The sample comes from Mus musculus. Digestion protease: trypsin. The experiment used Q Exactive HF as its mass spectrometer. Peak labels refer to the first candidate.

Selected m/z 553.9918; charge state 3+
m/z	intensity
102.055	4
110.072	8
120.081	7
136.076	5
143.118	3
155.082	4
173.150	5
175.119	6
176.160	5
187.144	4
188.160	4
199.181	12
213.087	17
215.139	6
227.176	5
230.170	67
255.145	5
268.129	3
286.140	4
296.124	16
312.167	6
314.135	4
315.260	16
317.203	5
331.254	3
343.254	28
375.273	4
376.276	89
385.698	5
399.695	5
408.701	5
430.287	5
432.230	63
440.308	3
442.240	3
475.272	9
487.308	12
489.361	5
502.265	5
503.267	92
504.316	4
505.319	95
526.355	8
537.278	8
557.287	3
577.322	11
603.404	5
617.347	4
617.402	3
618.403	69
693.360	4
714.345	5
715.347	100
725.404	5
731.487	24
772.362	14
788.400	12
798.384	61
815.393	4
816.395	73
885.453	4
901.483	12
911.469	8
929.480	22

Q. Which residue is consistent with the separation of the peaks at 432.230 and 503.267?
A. The gap is 71.037, which matches alanine (A), residue mass 71.037.

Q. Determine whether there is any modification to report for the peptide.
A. Yes, it has a TMT 6/10/11-plex tag on the N-terminus and a TMT 6/10/11-plex tag on K11.

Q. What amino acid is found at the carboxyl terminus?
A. K = lysine.

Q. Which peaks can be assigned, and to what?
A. 102.055 = imm E, 187.144 = TL-CO internal, 199.181 = LL-CO internal, 213.087 = PD internal, 215.139 = TL internal, 227.176 = LL internal, 230.170 = cleaved tag, 296.124 = PDT-H2O internal, 314.135 = PDT internal, 317.203 = b1, 376.276 = y1, 432.230 = b2, 475.272 = a3, 487.308 = y2-H2O, 503.267 = b3, 505.319 = y2, 618.403 = y3, 715.347 = b5, 731.487 = y4, 788.400 = a6, 798.384 = b6-H2O, 816.395 = b6, 901.483 = a7, 911.469 = b7-H2O, 929.480 = b7

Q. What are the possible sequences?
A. (+229.16)-SDAPDTLLLEK(+229.16)
Confidence in the match: 0.99